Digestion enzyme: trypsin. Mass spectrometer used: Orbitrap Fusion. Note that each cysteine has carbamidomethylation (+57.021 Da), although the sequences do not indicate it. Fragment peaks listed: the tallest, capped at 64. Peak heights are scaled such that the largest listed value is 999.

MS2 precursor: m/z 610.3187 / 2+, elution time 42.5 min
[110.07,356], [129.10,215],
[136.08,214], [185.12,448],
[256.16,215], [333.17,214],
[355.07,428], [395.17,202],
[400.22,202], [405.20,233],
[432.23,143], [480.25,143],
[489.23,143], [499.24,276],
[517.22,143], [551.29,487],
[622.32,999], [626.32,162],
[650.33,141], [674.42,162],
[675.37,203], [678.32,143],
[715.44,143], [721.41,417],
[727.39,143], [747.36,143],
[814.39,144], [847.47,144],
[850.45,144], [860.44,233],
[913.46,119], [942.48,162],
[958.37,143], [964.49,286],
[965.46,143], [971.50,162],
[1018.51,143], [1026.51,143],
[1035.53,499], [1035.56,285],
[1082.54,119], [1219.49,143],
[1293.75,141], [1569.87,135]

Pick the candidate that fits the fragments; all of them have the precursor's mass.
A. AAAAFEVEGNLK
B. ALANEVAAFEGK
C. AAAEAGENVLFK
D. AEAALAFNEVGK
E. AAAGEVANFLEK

Answer: B
b and y ion matches: 0 for A, 7 for B, 0 for C, 0 for D and 0 for E.

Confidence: secure, 99%
Identified fragments:
- y3, 333.17
- y4, 480.25
- y5, 551.29
- y6, 622.32
- y8, 850.45
- y9, 964.49
- y10, 1035.53
- b3, 256.16
- y1-H2O, 129.10
- y10-NH3, 1018.51